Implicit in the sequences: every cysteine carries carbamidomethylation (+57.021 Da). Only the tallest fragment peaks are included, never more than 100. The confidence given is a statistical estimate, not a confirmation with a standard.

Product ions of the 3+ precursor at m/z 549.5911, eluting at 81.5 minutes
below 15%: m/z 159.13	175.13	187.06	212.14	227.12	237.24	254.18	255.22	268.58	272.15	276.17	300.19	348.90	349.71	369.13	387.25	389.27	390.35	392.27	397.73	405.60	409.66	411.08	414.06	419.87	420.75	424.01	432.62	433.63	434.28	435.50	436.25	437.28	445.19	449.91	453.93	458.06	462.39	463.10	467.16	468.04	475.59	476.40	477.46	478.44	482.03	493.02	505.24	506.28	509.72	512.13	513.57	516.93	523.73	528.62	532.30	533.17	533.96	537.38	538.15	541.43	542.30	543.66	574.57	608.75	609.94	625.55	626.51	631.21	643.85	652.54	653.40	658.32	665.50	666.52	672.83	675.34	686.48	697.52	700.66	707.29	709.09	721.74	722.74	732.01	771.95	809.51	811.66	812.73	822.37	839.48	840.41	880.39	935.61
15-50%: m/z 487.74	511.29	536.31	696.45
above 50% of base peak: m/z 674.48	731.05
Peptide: DAISNEWLCFLTR with a sodium ion in place of a proton (+21.982 Da) (unlocalised) (90%)
From protein: Uncharacterized protein (Tb06.3A7.1270, Q585A3); Location: 158-170; Protein's organism: Trypanosoma brucei; Observed mass: 1645.751 Da
Assignments:
Imm-W	159.13
y1+	175.13
b2+	187.06
a3+	272.15
y2+	276.17
b3+	300.19
b4+	387.25
y3+	389.27
y3+ isotope	390.35
y4+	536.31
y4+ isotope	537.38
y9++	631.21
y10++	674.48
y5+	696.45
y5+ isotope	697.52
y11++	731.05
y6+	809.51

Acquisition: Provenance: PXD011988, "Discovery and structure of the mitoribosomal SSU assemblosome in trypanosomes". The sample under study is from Trypanosoma brucei brucei TREU927. Conditions of this sample: strain: TREU927; material: affinity-purified mitoribosomal small subunit assembly intermediate. Protein digestion was performed with trypsin. Analysis was carried out on LTQ Orbitrap Elite. Fragment tolerance: 0.5 m/z.